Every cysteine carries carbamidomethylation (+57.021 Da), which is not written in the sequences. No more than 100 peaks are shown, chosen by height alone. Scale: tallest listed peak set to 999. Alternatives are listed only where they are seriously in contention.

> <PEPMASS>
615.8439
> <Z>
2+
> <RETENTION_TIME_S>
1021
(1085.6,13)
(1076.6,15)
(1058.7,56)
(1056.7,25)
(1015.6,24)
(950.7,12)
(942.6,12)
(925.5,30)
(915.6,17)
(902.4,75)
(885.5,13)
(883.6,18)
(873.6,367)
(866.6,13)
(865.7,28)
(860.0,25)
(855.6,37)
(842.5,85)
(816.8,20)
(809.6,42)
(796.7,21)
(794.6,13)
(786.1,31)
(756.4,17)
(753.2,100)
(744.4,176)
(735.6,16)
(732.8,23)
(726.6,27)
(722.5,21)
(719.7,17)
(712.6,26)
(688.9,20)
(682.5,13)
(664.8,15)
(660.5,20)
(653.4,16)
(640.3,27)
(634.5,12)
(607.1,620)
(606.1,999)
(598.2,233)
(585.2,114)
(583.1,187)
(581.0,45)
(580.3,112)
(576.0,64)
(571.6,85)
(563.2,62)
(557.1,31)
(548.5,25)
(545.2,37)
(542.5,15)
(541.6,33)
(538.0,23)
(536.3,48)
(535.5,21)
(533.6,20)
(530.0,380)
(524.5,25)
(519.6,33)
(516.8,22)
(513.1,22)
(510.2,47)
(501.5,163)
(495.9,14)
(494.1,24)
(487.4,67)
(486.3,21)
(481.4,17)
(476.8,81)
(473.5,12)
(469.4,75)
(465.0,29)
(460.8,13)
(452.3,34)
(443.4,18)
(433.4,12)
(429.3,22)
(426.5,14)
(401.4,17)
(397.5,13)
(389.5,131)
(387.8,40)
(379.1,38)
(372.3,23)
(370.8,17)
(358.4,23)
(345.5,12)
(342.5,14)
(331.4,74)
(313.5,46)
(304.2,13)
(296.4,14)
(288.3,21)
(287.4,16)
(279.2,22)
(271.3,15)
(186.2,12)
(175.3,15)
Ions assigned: y2 (288.3), b4 (358.4), y3-NH3 (372.3), y3 (389.5), b5-H2O (469.4), b5 (487.4), y8^2 (501.5), y9^2 (530.0), y10-H2O^2 (571.6), y10^2 (580.3), y6-H2O (726.6), y6 (744.4), b8 (842.5), y7-H2O (855.6), y7 (873.6), b9-H2O (925.5), b10 (1056.7), y9 (1058.7)
ID: ATGKEQNITIR
Match confidence: 99%
Mods: none
Molecular formula: C51H91N17O18
Cleavages seen: 8 of 10
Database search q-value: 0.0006
Order taken from the database: Q6-I8

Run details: This one is from Arabidopsis thaliana. Sample conditions: material: cell suspension culture; strain: PSB-D. enzyme=trypsin. The spectra were recorded on LTQ Orbitrap Velos. Low-resolution MS/MS; allow 0.5 m/z on fragment masses.